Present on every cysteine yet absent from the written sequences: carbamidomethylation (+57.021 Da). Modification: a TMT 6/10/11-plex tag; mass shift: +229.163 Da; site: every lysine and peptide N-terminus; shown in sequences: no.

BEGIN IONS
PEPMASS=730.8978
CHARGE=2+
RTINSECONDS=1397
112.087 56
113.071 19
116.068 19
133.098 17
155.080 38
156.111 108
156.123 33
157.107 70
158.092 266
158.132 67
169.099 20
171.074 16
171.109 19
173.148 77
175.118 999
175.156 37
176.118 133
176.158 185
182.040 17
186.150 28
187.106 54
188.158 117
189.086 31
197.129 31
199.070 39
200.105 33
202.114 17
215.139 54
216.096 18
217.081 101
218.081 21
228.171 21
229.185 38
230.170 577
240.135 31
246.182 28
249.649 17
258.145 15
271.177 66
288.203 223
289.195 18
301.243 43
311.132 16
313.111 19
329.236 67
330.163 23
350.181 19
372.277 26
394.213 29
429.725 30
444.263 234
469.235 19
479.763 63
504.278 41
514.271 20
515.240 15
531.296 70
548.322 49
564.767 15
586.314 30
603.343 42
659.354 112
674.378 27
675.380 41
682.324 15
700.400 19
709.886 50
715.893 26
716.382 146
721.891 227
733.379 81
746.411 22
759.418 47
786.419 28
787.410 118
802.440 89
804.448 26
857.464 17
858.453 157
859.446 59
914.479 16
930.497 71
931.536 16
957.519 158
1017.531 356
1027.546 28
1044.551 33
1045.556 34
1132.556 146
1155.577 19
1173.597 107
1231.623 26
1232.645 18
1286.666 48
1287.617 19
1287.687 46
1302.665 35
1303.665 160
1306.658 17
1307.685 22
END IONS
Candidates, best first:
1) VDSQGAAVSELR: 99%
Precursor error: -1.6 ppm | Explained intensity: 69% | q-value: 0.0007 | Measured neutral mass: 1459.781 Da | Residues the ladder does not order: none
Peak assignments: 175.12 is y1 +R; 288.20 is y2 +L; 504.28 is y4 +SE; 603.34 is y5 +V; 674.38 is y6 +A; 802.44 is y8 +GA; 930.50 is y9 +Q; 1017.53 is y10 +S; 1132.56 is y11 +D; 329.24 is b1 +V; 444.26 is b2 +D; 531.30 is b3 +S; 659.35 is b4 +Q; 716.38 is b5 +G; 787.41 is b6 +A; 858.45 is b7 +A; 957.52 is b8 +V; 1044.55 is b9 +S; 1173.60 is b10 +E; 1286.67 is b11 +L; 157.11 is y1-H2O; 158.09 is y1-NH3; 271.18 is y2-NH3; 586.31 is y5-NH3; 1155.58 is b10-H2O; 301.24 is a1; 759.42 is a6; 721.89 is p-H2O^2; 187.11 is int. VS; 189.09 is int. SE-CO; 199.07 is int. SE-H2O; 200.11 is int. GAA; 216.10 is int. SQ; 217.08 is int. SE; 240.14 is int. AVS-H2O; 258.15 is int. AVS; 330.16 is int. SEL; 112.09 is Imm-R-NH3; 230.17 is tag ion; 1045.56 is b9+i

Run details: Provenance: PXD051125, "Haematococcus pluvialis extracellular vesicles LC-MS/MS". Experimental condition: organism: Haematococcus pluvialis; material: extracellular vesicles from culture medium; treatment: high light (350 µmol/m2/s) and sodium acetate (45 mM) stress; extract: exosome protein extraction kit, tryptic peptides; method: TMT labelling, HPLC fractionation, LC-MS/MS. Protein cleavage by trypsin.